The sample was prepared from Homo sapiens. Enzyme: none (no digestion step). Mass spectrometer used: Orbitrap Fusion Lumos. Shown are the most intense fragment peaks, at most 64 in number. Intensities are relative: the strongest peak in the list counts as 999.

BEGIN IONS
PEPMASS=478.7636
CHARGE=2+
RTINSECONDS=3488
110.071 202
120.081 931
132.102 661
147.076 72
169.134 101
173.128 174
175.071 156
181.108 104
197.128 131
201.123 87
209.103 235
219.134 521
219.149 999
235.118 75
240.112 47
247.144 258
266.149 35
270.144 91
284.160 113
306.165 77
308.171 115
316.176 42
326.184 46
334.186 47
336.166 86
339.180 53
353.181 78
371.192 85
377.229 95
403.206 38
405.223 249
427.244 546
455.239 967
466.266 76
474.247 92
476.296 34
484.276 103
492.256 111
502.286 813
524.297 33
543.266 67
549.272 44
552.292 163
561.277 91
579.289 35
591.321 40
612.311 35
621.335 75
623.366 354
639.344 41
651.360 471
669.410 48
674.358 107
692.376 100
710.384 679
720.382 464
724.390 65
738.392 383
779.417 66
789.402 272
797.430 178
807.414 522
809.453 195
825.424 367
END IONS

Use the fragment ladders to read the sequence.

The precursor sits at m/z 478.7636 with charge 2+, so the neutral mass is 955.513 Da.

The y-ion series, read from the C-terminus, with a start of 19.018 (water plus a proton):
y1 132.102: +113.084 = L/I
y2 219.134: +87.032 = S
y3 306.165: +87.031 = S
y5 502.286: +196.121 = a gap that could be P + V
y6 639.344: +137.058 = H
y7 710.384: +71.040 = A
y8 809.453: +99.069 = V
From the final y ion to the full peptide (MH+): 147.07 = F

From the N-terminus, the b series, with one proton (1.007) as its origin:
b2 247.144: +246.137 = a gap that could be F + V
b4 455.239: +208.095 = a gap that could be A + H
b5 552.292: +97.053 = P
b6 651.360: +99.068 = V
b7 738.392: +87.032 = S
b8 825.424: +87.032 = S
Interval from the last b ion to the full peptide (MH+ less H2O): 113.09 = L/I

The peptide FVAHPVSSL is the match, with a theoretical mass of 955.513 Da. The mass differences alone cannot distinguish L from I.

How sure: confident
Ions assigned:
110.071: H immonium
120.081: F immonium
132.102: y1
147.076: internal SS-CO
169.134: internal PV-CO
175.071: internal SS
181.108: internal AH-CO
197.128: internal PV
201.123: y2-H2O
209.103: internal AH
219.134: y2
219.149: a2
235.118: internal HP
247.144: b2
266.149: internal PVS-H2O
284.160: internal PVS
306.165: y3
308.171: internal VAH
326.184: b6²⁺
334.186: internal HPV
371.192: internal PVSS
405.223: internal VAHP
427.244: a4
455.239: b4
484.276: y5-H2O
502.286: y5
524.297: a5
552.292: b5
621.335: y6-H2O
623.366: a6
639.344: y6
651.360: b6
692.376: y7-H2O
710.384: y7
720.382: b7-H2O
738.392: b7
797.430: a8
807.414: b8-H2O
809.453: y8
825.424: b8